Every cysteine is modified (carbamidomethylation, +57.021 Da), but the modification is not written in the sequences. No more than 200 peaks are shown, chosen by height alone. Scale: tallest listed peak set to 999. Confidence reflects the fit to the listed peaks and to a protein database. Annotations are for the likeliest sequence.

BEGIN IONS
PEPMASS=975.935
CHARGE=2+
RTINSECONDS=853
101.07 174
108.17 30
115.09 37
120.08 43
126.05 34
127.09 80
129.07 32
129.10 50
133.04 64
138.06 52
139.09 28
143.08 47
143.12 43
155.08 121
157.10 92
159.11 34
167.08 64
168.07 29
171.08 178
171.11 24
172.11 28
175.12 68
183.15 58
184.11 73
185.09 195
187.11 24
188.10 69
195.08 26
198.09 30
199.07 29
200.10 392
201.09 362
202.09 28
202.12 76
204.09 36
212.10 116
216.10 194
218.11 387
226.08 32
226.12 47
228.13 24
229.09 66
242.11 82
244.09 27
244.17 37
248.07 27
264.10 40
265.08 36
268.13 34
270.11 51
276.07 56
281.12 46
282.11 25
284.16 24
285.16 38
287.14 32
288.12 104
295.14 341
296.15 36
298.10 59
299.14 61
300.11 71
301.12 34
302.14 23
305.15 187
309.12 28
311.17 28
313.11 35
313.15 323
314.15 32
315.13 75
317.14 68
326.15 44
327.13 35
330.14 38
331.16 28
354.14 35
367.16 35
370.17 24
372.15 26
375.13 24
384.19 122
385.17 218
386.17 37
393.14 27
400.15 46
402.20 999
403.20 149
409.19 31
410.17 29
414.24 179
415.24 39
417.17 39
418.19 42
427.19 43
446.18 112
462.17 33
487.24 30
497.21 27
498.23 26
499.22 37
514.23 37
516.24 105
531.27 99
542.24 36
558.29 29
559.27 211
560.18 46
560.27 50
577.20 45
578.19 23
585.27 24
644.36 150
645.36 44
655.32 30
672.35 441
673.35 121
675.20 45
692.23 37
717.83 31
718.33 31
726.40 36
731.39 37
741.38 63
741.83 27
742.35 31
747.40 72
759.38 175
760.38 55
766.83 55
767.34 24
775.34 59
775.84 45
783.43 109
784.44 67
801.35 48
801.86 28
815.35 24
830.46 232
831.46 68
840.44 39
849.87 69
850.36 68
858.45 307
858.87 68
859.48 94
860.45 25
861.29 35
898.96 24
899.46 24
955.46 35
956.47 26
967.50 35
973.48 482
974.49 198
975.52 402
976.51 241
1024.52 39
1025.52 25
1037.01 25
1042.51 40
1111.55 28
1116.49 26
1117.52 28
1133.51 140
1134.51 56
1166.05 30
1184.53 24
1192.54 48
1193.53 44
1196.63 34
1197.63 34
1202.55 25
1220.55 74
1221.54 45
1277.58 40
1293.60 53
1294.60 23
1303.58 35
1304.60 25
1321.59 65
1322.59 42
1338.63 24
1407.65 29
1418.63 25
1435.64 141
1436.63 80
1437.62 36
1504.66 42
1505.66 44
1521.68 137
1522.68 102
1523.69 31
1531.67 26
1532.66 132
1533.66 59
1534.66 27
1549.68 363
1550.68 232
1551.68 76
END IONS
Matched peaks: immonium Q (101.07); a1 (133.04); PS-CO internal (157.10); SV-CO internal (159.11); PS-H2O internal (167.08); NP-CO internal (184.11); PS internal (185.09); SV internal (187.11); TN-CO internal (188.10); TN-H2O internal (198.09); y2-H2O (200.10); y2-NH3 (201.09); y2-NH3 isotope (202.09); NP internal (212.10); TN internal (216.10); y2 (218.11); NN internal (229.09); CS internal (248.07); DC internal (276.07); NPS-H2O internal (281.12); y3-H2O (287.14); y3-NH3 (288.12); PSQ-H2O internal (295.14); PSQ-H2O internal isotope (296.15); NPS internal (299.14); b2-NH3 (300.11); b2-NH3 isotope (301.12); SVD internal (302.14); y3 (305.15); PSQ internal (313.15); PSQ internal isotope (314.15); b2 (317.14); NNP internal (326.15); TNN internal (330.14); VDC internal (375.13); y4-H2O (384.19); y4-NH3 (385.17); y4-NH3 isotope (386.17); y4 (402.20); y4 isotope (403.20); STNN internal (417.17); a3 (418.19); TNNP internal (427.19); b3 (446.18); b8++ (487.24); y5-H2O (498.23); y5-NH3 (499.22); y5 (516.24); a4 (531.27); b4-NH3 (542.24); b4 (559.27); b4 isotope (560.27); a5 (644.36); a5 isotope (645.36); b5-NH3 (655.32); b5 (672.35); b5 isotope (673.35); a6 (731.39); b6-H2O (741.38); b6 (759.38); b6 isotope (760.38); b13-NH3++ (766.83); b13++ (775.34); b13++ isotope (775.84); b14-NH3++ (815.35); a7 (830.46); a7 isotope (831.46); b7-H2O (840.44); b7 (858.45); b15-NH3++ (858.87); b8-H2O (955.46); b8-H2O isotope (956.47); b8 (973.48); b8 isotope (974.49); b9-NH3 (1116.49); b9 (1133.51); b9 isotope (1134.51); a10 (1192.54); b10 (1220.55); a11 (1293.60); a11 isotope (1294.60); b11-H2O (1303.58); b11 (1321.59); b11 isotope (1322.59); b12 (1435.64); b12 isotope (1436.63); a13 (1521.68); a13 isotope (1522.68); a13 2nd isotope (1523.69); b13-H2O (1531.67); b13-NH3 (1532.66); b13-NH3 isotope (1533.66); b13-NH3 2nd isotope (1534.66); b13 (1549.68); b13 isotope (1550.68); b13 2nd isotope (1551.68)
Best hit: CREILSVDCSTNNPSQA
Posterior probability: 0.99
Runners-up: none close
Mods: only the fixed ones | Formula: C76H127N25O31S2 | Theoretical neutral mass: 1949.8571 Da | Share of listed intensity explained: 69% | Bonds covered: 14 of 16 | Protein match: Clusterin (CLU, P10909) | Cleavage: one end was not made by the enzyme

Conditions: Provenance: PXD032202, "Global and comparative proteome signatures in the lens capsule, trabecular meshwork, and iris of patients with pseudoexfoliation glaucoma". Taxonomy: Homo sapiens. enzyme=trypsin. The mass spectrometer used was Q Exactive, with HCD as the fragmentation method.